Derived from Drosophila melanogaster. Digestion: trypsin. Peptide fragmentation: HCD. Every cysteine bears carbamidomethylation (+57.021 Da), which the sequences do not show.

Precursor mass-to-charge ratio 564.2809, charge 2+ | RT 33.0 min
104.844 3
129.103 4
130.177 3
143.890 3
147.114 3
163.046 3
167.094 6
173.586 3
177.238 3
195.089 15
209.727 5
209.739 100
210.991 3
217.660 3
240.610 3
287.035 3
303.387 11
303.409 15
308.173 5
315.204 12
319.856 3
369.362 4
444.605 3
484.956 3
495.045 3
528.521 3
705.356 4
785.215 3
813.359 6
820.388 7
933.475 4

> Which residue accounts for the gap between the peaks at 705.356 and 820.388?
Subtraction gives 115.032, which matches the residue mass of aspartate (D) (115.027).

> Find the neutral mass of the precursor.
1126.547 Da, calculated as (m/z − 1.00728) × 2.

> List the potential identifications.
{"GHLDKM[Oxidation]DPAK": "very high, 99%"}

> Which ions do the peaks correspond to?
195.089 -> b2 | 315.204 -> y3 | 820.388 -> y7 | 167.094 -> a2 | 813.359 -> b7 | 308.173 -> b3 | 129.103 -> y1-H2O | 933.475 -> y8 | 705.356 -> y6 | 147.114 -> y1

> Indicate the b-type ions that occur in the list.
b2, b3 and b7.